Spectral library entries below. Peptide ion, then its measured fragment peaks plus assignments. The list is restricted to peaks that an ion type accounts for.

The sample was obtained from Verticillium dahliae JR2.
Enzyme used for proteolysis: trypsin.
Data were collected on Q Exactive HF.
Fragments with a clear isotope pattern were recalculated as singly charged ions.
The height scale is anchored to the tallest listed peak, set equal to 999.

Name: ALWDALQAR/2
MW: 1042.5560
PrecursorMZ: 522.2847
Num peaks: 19
84.045 21 imm(Q-NH3)
86.097 600 imm(L/I)
101.072 27 imm(Q)
157.134 884 a2
159.092 999 imm(W)
175.119 146 y1
185.129 266 b2
246.156 67 y2
272.174 30 internal-LW-CO
300.170 21 internal-LW
302.114 119 internal-WD
357.189 22 y3-NH3
373.150 29 internal-WDA
374.214 135 y3
487.299 237 y4
558.337 631 y5
673.363 860 y6
842.416 306 y7-NH3
859.445 668 y7
Confidence: 99%